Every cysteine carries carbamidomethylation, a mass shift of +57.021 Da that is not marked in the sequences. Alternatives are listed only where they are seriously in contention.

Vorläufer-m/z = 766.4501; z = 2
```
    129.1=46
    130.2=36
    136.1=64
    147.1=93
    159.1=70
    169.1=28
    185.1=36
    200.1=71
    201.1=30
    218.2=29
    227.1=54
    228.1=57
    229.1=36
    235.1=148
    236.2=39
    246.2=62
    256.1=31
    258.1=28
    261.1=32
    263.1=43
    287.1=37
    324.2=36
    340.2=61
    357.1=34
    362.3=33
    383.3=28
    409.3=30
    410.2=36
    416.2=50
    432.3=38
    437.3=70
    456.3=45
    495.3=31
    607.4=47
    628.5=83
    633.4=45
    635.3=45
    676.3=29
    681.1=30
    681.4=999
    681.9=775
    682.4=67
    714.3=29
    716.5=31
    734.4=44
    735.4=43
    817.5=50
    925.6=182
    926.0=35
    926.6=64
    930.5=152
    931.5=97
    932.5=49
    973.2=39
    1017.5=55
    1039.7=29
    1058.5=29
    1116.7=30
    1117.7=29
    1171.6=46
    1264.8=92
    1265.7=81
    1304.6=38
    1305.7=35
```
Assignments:
ion	m/z
y1-H2O	129.1
y1	147.1
imm W	159.1
y2-H2O	228.1
y2	246.2
y3	432.3
b6	607.4
y5	628.5
y12(2+)	681.4
y8	925.6
y11	1264.8
y11 M+1	1265.7
Possible peptides:
1. GLPPELPTVPVWVK | near certain
Calculated mass: 1530.8810 Da
Precursor error: +3.0 ppm
Observed mass: 1530.886 Da
Order taken from the database: G1-L2, P4-L6, P7-V9, P10-V11

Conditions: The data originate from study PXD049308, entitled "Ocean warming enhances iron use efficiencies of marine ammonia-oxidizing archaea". This sample is of Nitrosopumilus maritimus SCM1 origin. Sample details: strain: SCM1; material: whole cells; medium: trace metal clean medium with 1 mM ammonia. Proteins were subjected to digestion with trypsin. Instrument of acquisition: Orbitrap Fusion. MS2 resolution: low (0.5 m/z tolerance).